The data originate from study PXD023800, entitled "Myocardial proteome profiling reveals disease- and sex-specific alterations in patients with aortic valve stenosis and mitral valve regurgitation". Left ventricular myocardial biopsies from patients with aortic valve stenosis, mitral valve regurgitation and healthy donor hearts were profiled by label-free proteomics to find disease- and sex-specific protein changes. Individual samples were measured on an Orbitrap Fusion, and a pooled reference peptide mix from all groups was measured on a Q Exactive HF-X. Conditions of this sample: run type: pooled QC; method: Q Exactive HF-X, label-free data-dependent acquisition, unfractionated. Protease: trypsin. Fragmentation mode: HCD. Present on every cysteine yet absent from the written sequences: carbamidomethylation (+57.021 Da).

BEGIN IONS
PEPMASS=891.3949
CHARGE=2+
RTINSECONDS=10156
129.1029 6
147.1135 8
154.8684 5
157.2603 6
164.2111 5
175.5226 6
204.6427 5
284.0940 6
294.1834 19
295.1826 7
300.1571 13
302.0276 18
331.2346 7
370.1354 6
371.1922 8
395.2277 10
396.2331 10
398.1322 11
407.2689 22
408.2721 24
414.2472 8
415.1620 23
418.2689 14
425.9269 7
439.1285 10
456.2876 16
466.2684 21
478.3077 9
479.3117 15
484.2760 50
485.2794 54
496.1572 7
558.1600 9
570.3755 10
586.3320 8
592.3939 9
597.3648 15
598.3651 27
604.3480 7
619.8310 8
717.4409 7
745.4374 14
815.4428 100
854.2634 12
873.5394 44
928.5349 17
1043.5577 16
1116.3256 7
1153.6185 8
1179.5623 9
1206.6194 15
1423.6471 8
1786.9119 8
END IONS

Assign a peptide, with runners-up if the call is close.
EDGGGCYDIPNWSALK - firm, 99%

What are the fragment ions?
147.1135 is y1 +K, 331.2346 is y3 +AL, 418.2689 is y4 +S, 604.3480 is y5 +W, 815.4428 is y7 +PN, 928.5349 is y8 +I, 1043.5577 is y9 +D, 1206.6194 is y10 +Y, 854.2634 is b8, 129.1029 is y1-18, 586.3320 is y5-18, 398.1322 is b5-18, 558.1600 is b6-18, 439.1285 is internal-CYD